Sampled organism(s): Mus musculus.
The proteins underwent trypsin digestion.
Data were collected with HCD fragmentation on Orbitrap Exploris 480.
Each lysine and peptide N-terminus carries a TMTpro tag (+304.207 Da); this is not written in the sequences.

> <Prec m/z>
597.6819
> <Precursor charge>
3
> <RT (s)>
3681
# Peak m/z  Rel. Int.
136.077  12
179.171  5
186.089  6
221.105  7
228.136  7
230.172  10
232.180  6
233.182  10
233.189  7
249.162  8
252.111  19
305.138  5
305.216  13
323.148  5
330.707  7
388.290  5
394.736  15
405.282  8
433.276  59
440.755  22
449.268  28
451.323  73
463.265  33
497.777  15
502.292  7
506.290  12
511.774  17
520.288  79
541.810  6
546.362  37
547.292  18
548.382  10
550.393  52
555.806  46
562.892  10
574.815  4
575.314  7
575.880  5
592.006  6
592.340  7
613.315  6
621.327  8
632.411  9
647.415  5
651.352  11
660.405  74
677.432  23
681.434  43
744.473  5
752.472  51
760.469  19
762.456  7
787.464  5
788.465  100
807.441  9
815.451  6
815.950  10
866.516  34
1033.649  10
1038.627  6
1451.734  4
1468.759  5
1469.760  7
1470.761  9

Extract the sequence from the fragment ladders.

Precursor at m/z 597.6819 and 3+, hence neutral mass 1790.024 Da.

Beginning at water plus a proton (19.018), read the y ions from the C-terminus:
y1 451.323: +432.305 = K(+304.21)
y2 550.393: +99.070 = V
y3 681.434: +131.041 = M
y4 752.472: +71.038 = A
y5 866.516: +114.044 = N
From the last y ion to the intact peptide (MH+): 924.52 = residues left unassigned

Starting from a proton (1.007), the b series reads from the N-terminus:
b1 433.276: +432.269 = Q with the terminal +304.21
b2 546.362: +113.086 = L/I
b3 660.405: +114.043 = N
b4 788.465: +128.060 = Q

The complement of y 866.516 lies 137.06 from b 788.465: H

The sequence assigned to this spectrum is QLNQHNAMVK, and its computed mass is 1790.012 Da. Note that the steps do not separate L from I.

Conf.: confident, 99%
Annotated peaks:
186.089  internal NA
228.136  internal LN
252.111  internal HN
305.216  whole tag
323.148  internal HNA
405.282  a1
433.276  b1
451.323  y1
463.265  b5(2+)
502.292  y6(2+)
511.774  b6-NH3(2+)
520.288  b6(2+)
546.362  b2
547.292  b7-NH3(2+)
550.393  y2
555.806  b7(2+)
592.006  p-NH3(3+)
592.340  p-NH3(3+)+i
621.327  b8(2+)
632.411  a3
660.405  b3
681.434  y3
752.472  y4
760.469  a4
788.465  b4
866.516  y5